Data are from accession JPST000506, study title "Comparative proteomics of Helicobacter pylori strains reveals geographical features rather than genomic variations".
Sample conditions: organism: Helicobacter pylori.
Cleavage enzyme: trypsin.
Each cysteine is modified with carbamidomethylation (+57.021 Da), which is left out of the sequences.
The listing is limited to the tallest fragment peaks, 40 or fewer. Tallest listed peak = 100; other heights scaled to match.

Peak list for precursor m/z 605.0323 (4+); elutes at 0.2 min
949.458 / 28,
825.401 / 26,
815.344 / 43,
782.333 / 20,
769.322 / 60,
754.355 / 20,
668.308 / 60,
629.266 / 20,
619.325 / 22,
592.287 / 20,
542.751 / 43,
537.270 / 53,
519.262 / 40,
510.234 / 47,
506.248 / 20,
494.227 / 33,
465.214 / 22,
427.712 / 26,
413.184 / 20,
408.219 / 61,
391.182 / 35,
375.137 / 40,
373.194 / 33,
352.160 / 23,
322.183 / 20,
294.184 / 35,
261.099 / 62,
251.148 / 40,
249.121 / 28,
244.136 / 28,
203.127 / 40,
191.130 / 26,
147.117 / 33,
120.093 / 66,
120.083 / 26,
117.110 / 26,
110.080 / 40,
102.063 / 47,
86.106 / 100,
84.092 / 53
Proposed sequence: VCKDEHLMAFELEFMENFK [0.90]
Modifications: only the fixed ones; Theoretical neutral mass: 2416.0902 Da; Mass error: +4.1 ppm; Intensity explained: 29%; Cleavages seen: 6 of 18; Measured neutral mass: 2416.100 Da; Stretches of unproven order: V1-H6, L7-A9, F10-F14, F18-K19
Peaks accounted for:
ion	m/z
y2+	294.184
y3+	408.219
y4+	537.270
y5+	668.308
b6+	769.322
b9++	542.751
y4-H2O+	519.262
internal KDEH	510.234
imm F	120.083